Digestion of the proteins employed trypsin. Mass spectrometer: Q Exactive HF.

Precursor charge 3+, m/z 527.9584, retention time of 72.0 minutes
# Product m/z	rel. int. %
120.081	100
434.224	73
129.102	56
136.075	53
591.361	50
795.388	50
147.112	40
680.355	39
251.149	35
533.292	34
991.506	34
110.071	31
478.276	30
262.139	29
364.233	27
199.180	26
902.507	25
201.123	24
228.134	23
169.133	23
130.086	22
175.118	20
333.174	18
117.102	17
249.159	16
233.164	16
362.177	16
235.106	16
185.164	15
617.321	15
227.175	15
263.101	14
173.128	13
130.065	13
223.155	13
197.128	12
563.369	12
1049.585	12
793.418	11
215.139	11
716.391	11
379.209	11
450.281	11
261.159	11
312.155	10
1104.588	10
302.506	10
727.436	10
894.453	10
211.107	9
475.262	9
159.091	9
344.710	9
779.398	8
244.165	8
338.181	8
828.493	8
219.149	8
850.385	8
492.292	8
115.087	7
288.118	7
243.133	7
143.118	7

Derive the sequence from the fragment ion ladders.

The precursor at m/z 527.9584 with charge 3+ has a neutral mass of 1580.853 Da.

y series, reading in from the C-terminus, initial value water plus a proton (19.018):
y1 147.112: +128.094 = K
y2 262.139: +115.027 = D
y3 333.174: +71.035 = A
y4 434.224: +101.050 = T
y5 533.292: +99.068 = V
y6 680.355: +147.063 = F
y7 795.388: +115.033 = D
y8 894.453: +99.065 = V
y9 991.506: +97.053 = P
y10 1104.588: +113.082 = L/I
What is left from the last y ion to MH+: 477.27 = an open gap

b ions: N-terminus first, starting mass one proton (1.007):
b2 228.134: +227.127 = possibly A + R, or L/I + N, or Q + V (order not shown)
b4 478.276: +250.142 = possibly H + L/I (order not shown)
b5 591.361: +113.085 = L/I
b? 902.507: +311.146 = an open gap
b? 1049.585: +147.078 = F

These steps get as far as [227.127 Da][250.142 Da]LPVDFVTADK, leaving the gaps open. I and L are not distinguished.

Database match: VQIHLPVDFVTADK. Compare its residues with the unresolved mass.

- VQ: calculated 227.127, observed 227.127
- IH: calculated 250.143, observed 250.142
The whole peptide comes to 1580.856 Da, against 1580.853 measured.

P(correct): 99%
Ion assignments: 147.112 y1; 262.139 y2; 333.174 y3; 434.224 y4; 533.292 y5; 680.355 y6; 795.388 y7; 894.453 y8; 991.506 y9; 1104.588 y10; 228.134 b2; 478.276 b4; 591.361 b5; 344.710 b6²⁺; 902.507 b8; 1049.585 b9; 129.102 y1-H2O; 130.086 y1-NH3; 211.107 b2-NH3; 450.281 a4; 563.369 a5; 169.133 internal-PV-CO; 173.128 internal-VT-CO; 197.128 internal-PV; 201.123 internal-VT; 223.155 internal-IH-CO; 235.106 internal-DF-CO; 251.149 internal-IH; 263.101 internal-DF; 288.118 internal-TAD; 312.155 internal-PVD; 364.233 internal-IHL; 379.209 internal-QIH; 492.292 internal-QIHL; 110.071 immonium H; 120.081 immonium F